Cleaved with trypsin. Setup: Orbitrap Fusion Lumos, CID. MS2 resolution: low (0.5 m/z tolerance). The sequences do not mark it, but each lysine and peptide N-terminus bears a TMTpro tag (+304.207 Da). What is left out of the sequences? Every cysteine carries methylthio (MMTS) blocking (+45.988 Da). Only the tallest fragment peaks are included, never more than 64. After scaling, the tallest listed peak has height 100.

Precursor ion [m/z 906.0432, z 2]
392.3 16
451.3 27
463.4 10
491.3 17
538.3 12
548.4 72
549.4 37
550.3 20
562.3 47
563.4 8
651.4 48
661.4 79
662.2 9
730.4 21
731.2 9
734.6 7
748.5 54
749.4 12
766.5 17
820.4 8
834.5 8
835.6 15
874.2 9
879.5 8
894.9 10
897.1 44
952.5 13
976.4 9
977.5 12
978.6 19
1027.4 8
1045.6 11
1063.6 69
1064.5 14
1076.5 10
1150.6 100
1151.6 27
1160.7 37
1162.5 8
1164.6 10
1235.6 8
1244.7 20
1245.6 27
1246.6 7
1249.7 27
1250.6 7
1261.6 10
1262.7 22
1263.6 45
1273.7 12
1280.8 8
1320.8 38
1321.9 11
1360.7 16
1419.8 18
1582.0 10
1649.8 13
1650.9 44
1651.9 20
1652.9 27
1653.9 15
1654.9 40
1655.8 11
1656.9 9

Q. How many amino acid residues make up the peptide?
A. Residue count: 12.

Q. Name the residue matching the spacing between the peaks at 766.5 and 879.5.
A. The gap equals 113.0 and corresponds to leucine or isoleucine (L/I), which has a residue mass of 113.1.

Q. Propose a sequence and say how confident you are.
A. SVAVSPSLDLSK - secure

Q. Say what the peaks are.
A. y1 at 451.3, y2 at 538.3, y3 at 651.4, y4 at 766.5, y5 at 879.5, y7 at 1063.6, y8 at 1150.6, y9 at 1249.7, y10 at 1320.8, y11 at 1419.8, b1 at 392.3, b2 at 491.3, b3 at 562.3, b4 at 661.4, b5 at 748.5, b8 at 1045.6, b9 at 1160.7, b10 at 1273.7, b11 at 1360.7, b5-H2O at 730.4, a2 at 463.4, p-H2O++ at 897.1, b3 isotope at 563.4, b4 isotope at 662.2, b5-H2O isotope at 731.2, y7 isotope at 1064.5, y8 isotope at 1151.6, y9 isotope at 1250.6, y10 isotope at 1321.9

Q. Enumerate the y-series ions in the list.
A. y1, y2, y3, y4, y5, y7, y8, y9, y10 and y11.

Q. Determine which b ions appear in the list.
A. b1, b2, b3, b4, b5, b8, b9, b10 and b11.